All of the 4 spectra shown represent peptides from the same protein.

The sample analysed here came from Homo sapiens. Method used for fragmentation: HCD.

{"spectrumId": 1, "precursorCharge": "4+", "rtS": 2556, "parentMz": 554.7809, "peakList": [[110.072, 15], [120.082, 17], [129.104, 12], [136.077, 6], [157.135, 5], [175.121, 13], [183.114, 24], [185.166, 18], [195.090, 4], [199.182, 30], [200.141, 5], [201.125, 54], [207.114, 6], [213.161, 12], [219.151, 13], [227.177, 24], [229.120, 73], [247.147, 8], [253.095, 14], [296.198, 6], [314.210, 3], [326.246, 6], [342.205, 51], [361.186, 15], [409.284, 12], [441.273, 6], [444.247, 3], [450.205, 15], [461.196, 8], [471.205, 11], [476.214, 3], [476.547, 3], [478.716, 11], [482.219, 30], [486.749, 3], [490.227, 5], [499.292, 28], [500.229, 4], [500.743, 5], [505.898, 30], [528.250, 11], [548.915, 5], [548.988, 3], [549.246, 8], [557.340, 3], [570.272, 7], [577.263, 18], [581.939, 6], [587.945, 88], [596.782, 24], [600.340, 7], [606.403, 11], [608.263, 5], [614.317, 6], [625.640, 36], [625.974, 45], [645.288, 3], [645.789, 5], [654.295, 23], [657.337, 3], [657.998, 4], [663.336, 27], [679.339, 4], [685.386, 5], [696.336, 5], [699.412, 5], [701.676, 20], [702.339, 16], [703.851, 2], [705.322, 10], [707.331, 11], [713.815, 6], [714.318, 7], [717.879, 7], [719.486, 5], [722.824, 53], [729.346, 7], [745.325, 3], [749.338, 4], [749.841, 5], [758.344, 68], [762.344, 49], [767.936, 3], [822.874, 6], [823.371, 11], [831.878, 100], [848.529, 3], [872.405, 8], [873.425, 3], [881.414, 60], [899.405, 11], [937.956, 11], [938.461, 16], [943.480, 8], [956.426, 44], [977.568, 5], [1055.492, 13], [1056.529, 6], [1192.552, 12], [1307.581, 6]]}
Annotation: 175.121 (y1 +R); 361.186 (y3 +GE); 490.227 (y4 +E); 577.263 (y5 +S); 705.322 (y6 +Q); 762.344 (y7 +G); 899.405 (y8 +H); 450.205 (y8++); 956.426 (y9 +G); 478.716 (y9++); 1055.492 (y10 +V); 528.250 (y10++); 1192.552 (y11 +H); 596.782 (y11++); 1307.581 (y12 +D); 654.295 (y12++); 722.824 (y13++ +H); 482.219 (y13+++); 758.344 (y14++ +A); 505.898 (y14+++); 831.878 (y15++ +F); 881.414 (y16++ +V); 587.945 (y16+++); 937.956 (y17++ +L); 625.640 (y17+++); 663.336 (y18+++ +L); 701.676 (y19+++ +D); 229.120 (b2 +LD); 342.205 (b3 +L); 645.288 (y12-H2O++); 713.815 (y13-H2O++); 714.318 (y13-NH3++); 749.338 (y14-H2O++); 822.874 (y15-H2O++); 823.371 (y15-NH3++); 872.405 (y16-H2O++); 201.125 (a2); 314.210 (a3); 185.166 (internal LV-CO); 195.090 (internal GH); 199.182 (internal LL-CO); 213.161 (internal LV); 219.151 (internal VF-CO); 227.177 (internal LL); 247.147 (internal VF); 253.095 (internal HD); 326.246 (internal LLV); 441.273 (internal DLLV); 461.196 (internal AHDH); 471.205 (internal FAHD); 110.072 (imm. H); 120.082 (imm. F); 625.974 (y17+++ M+1); 749.841 (y14-H2O++ M+1); 938.461 (y17++ M+1)
Plausible peptides:
- LDLLVFAHDHVGHGQSEGER [secure, 99%]

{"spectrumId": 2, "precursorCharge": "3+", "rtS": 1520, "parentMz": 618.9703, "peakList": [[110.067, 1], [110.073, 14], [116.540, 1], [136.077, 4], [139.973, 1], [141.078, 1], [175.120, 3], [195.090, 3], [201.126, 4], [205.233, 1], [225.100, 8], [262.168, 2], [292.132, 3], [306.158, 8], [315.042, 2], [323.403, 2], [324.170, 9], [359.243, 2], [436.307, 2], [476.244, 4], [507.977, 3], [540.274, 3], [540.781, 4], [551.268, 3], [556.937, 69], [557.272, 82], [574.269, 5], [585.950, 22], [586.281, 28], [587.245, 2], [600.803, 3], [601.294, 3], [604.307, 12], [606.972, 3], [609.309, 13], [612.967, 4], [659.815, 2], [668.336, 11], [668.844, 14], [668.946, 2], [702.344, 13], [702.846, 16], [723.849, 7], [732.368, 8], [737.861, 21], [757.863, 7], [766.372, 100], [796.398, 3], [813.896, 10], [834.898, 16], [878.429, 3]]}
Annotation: 175.120 (y1 +R); 359.243 (y3 +LA); 540.781 (y9++); 609.309 (y10++ +H); 702.344 (y12++ +GE); 737.861 (y13++ +A); 766.372 (y14++ +G); 834.898 (y15++ +H); 556.937 (y15+++); 585.950 (y16+++ +S); 324.170 (b3 +VSH); 757.863 (y14-NH3++); 306.158 (b3-H2O); 612.967 (precursor-H2O+++); 110.073 (imm. H); 136.077 (imm. Y); 557.272 (y15+++ M+1); 586.281 (y16+++ M+1); 702.846 (y12++ M+1)
Plausible peptides:
- VSHGAGEHSGRYEELAR [secure, 99%]

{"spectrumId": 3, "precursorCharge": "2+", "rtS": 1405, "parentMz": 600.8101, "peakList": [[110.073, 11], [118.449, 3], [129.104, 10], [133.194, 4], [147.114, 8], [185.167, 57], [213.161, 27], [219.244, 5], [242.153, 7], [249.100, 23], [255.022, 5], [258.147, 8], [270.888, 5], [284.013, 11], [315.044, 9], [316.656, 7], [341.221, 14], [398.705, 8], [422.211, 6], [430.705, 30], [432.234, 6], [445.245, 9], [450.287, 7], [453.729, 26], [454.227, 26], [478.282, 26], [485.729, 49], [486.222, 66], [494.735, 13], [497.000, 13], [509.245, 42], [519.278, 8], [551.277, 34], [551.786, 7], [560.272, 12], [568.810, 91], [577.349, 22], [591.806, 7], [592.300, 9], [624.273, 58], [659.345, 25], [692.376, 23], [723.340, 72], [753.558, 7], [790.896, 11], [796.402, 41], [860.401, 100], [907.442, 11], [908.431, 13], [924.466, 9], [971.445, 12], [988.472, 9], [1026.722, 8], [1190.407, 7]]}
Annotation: 147.114 (y1 +K); 422.211 (y3 +M[+15.9949]Q); 509.245 (y4 +S); 624.273 (y5 +D); 723.340 (y6 +V); 860.401 (y7 +H); 430.705 (y7++); 494.735 (y8++ +Q); 551.277 (y9++ +L); 213.161 (b2 +VL); 341.221 (b3 +Q); 478.282 (b4 +H); 577.349 (b5 +V); 692.376 (b6 +D); 129.104 (y1-H2O); 258.147 (y2-NH3); 445.245 (y4-CH4SO); 560.272 (y5-CH4SO); 659.345 (y6-CH4SO); 796.402 (y7-CH4SO); 398.705 (y7-CH4SO++); 924.466 (y8-CH4SO); 485.729 (y8-H2O++); 486.222 (y8-NH3++); 519.278 (y9-CH4SO++); 908.431 (b8-H2O); 185.167 (a2); 450.287 (a4); 568.810 (precursor-CH4SO++); 591.806 (precursor-H2O++); 592.300 (precursor-NH3++); 242.153 (internal LQ); 110.073 (imm. H)
Plausible peptides:
- VLQHVDSM[+15.9949]QK [secure, 99%]

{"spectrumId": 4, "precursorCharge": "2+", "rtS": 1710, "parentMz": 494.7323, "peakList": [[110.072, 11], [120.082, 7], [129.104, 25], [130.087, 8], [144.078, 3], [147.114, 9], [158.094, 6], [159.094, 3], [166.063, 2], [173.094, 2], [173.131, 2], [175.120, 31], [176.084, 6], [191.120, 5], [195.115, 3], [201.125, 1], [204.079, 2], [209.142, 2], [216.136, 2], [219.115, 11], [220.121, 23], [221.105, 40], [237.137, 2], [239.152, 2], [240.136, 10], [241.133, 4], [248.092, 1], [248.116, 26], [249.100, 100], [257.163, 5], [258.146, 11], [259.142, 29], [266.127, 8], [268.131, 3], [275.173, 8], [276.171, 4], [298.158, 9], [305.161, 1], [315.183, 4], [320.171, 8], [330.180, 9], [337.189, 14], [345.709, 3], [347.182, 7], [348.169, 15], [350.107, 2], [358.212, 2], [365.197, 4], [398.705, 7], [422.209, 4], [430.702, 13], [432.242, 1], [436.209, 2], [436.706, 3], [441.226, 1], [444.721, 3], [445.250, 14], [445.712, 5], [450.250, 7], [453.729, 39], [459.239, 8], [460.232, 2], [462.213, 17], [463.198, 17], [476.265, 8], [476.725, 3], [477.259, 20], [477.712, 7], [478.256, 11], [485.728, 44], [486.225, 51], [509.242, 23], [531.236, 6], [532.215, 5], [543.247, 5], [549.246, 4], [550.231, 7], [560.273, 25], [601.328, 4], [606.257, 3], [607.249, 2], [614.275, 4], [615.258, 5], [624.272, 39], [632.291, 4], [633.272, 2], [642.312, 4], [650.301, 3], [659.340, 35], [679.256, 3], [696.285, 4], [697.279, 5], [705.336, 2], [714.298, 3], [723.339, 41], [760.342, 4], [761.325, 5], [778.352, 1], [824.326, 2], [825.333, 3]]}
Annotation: 147.114 (y1 +K); 275.173 (y2 +Q); 422.209 (y3 +M[+15.9949]); 509.242 (y4 +S); 624.272 (y5 +D); 723.339 (y6 +V); 430.702 (y7++ +H); 266.127 (b2 +QH); 365.197 (b3 +V); 714.298 (b6 +DSM[+15.9949]); 129.104 (y1-H2O); 130.087 (y1-NH3); 257.163 (y2-H2O); 258.146 (y2-NH3); 358.212 (y3-CH4SO); 560.273 (y5-CH4SO); 606.257 (y5-H2O); 607.249 (y5-NH3); 659.340 (y6-CH4SO); 705.336 (y6-H2O); 398.705 (y7-CH4SO++); 248.116 (b2-H2O); 249.100 (b2-NH3); 347.182 (b3-H2O); 348.169 (b3-NH3); 462.213 (b4-H2O); 463.198 (b4-NH3); 549.246 (b5-H2O); 550.231 (b5-NH3); 696.285 (b6-H2O); 778.352 (b7-CH4SO); 825.333 (b7-NH3); 485.728 (precursor-H2O++); 486.225 (precursor-NH3++); 209.142 (internal HV-CO); 237.137 (internal HV); 350.107 (internal DSM[+15.9949]); 110.072 (imm. H)
Plausible peptides:
- QHVDSM[+15.9949]QK [secure, 99%]

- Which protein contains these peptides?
  Monoglyceride lipase (MGLL, Q99685).

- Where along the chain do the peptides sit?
  VSHGAGEHSGRYEELAR (47-63), LDLLVFAHDHVGHGQSEGER (68-87), VLQHVDSMQK (100-109), QHVDSMQK (102-109).

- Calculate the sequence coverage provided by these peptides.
  Of 303 residues, they cover 47 (16%).